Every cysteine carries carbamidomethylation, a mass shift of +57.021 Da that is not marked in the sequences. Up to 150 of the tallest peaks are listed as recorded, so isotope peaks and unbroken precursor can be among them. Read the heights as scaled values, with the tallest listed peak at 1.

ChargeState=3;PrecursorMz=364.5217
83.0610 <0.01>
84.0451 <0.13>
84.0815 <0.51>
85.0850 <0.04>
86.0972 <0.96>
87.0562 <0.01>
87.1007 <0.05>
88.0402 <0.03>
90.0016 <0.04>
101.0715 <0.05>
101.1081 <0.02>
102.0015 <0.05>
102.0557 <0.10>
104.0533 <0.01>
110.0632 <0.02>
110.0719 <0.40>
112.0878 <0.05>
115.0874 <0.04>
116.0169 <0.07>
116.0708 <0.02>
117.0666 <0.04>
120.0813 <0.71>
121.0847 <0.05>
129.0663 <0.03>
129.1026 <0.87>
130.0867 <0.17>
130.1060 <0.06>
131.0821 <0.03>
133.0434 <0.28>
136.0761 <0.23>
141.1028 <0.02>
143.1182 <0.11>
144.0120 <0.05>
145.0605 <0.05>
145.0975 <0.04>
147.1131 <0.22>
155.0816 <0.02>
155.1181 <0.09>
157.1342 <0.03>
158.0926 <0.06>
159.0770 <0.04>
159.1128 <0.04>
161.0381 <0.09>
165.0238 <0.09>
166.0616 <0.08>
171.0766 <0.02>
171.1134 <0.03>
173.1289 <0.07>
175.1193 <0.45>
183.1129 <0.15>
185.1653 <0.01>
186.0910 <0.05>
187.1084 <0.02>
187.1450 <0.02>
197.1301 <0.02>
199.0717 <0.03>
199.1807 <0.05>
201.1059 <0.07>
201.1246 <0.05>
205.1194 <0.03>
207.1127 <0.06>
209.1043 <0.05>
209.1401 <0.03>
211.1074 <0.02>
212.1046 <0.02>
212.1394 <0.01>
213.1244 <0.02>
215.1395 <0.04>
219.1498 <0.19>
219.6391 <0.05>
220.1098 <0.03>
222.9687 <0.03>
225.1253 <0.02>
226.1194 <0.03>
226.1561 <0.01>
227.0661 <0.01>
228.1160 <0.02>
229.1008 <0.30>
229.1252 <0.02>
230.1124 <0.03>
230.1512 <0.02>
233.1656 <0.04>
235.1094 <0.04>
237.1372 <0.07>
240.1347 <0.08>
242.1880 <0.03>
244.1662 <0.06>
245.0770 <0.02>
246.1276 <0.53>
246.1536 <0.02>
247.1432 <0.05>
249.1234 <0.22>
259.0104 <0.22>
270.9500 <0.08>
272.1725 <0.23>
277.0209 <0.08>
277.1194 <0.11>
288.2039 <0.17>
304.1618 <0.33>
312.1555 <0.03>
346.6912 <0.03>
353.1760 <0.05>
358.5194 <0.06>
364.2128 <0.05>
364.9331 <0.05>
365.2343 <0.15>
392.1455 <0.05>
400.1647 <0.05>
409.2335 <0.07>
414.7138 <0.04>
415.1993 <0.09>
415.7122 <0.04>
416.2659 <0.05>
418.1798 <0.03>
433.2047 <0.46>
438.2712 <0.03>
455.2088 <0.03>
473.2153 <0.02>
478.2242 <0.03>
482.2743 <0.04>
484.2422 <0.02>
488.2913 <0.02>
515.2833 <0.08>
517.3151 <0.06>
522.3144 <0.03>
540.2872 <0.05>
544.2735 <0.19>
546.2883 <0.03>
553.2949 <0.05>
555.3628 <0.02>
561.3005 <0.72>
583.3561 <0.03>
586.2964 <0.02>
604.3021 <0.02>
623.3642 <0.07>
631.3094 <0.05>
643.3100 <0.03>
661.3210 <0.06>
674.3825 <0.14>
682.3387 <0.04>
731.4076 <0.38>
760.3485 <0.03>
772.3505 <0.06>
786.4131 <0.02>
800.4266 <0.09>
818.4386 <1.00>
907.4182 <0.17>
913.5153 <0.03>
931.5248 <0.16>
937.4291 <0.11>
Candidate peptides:
  CLSGIKEER - secure, 99%
Mods: only the fixed ones
Molecular formula: C44H78N14O16S
Mass error: -0.8 ppm
Cleavages seen: 8 of 8
Protein: 6-phosphogluconate dehydrogenase, decarboxylating (SMACR_02832, A0A8S9A005)
Species: Sordaria macrospora
Observed mass: 1090.543 Da
Ion assignments: 84.0451 imm. E-H2O, 84.0815 imm. K-NH3, 85.0850 imm. K-NH3 isotope, 86.0972 imm. L/I, 87.1007 imm. L/I isotope, 101.1081 imm. K, 102.0557 imm. E, 112.0878 imm. R-NH3, 117.0666 SG-CO internal, 133.0434 a1, 143.1182 GI-CO internal, 145.0605 SG internal, 158.0926 y1-NH3, 171.1134 GI internal, 173.1289 LS-CO internal, 175.1193 y1, 183.1129 LS-H2O internal, 201.1246 LS internal, 242.1880 IK internal, 246.1276 a2, 304.1618 y2, 358.5194 parent-H2O+++, 400.1647 b4-H2O, 415.1993 y3-H2O, 418.1798 b4, 433.2047 y3, 544.2735 y4-NH3, 561.3005 y4, 674.3825 y5, 731.4076 y6, 800.4266 y7-H2O, 818.4386 y7, 913.5153 y8-H2O, 931.5248 y8

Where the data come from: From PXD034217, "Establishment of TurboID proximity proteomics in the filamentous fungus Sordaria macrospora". Taxon: Sordaria macrospora. Sample conditions: material: mycelium; medium: Sordaria Westergaard's medium with 50 nM biotin and 40 mg/L arginine; time: 4 days growth; treatment: biotin boost 10 µM, 30 min; extract: biotin affinity purification (Strep-Tactin). Digested with trypsin. Mass spectrometer used: Q Exactive HF. Where isotope peaks gave a fragment's charge, it was converted to its singly charged m/z.